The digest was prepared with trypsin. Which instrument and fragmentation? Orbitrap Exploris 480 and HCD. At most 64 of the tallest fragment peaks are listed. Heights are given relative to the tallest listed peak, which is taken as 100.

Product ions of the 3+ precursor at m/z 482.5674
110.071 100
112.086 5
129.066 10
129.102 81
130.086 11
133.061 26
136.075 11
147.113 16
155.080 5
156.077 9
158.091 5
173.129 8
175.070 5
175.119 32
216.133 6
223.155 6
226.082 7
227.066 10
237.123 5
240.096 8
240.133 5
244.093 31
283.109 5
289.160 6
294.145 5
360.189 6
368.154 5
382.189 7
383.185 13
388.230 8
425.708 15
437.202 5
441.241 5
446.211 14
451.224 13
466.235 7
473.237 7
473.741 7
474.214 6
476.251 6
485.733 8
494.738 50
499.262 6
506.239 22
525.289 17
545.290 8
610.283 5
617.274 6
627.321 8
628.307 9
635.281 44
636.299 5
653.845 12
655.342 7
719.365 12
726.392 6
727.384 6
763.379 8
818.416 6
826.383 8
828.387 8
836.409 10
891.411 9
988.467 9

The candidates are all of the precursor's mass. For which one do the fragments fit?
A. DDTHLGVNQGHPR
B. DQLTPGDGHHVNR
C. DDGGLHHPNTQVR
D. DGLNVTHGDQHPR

B; DQLTPGDGHHVNR. Matched b and y ions per candidate: 2 for A, 12 for B, 2 for C and 2 for D.

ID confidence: very high
Explained peaks:
mz,ion
110.07,immonium H
494.74,y(9)++
175.12,y(1)
244.09,b(2)
525.29,y(4)
446.21,y(8)++
719.37,y(6)
227.07,b(2)-NH3
891.41,y(8)
988.47,y(9)
388.23,y(3)
485.73,y(9)-H2O++
226.08,b(2)-H2O
360.19,y(6)++
289.16,y(2)
155.08,internal-PG
158.09,y(1)-NH3
112.09,immonium R-NH3
636.30,b(12)++
437.20,y(8)-H2O++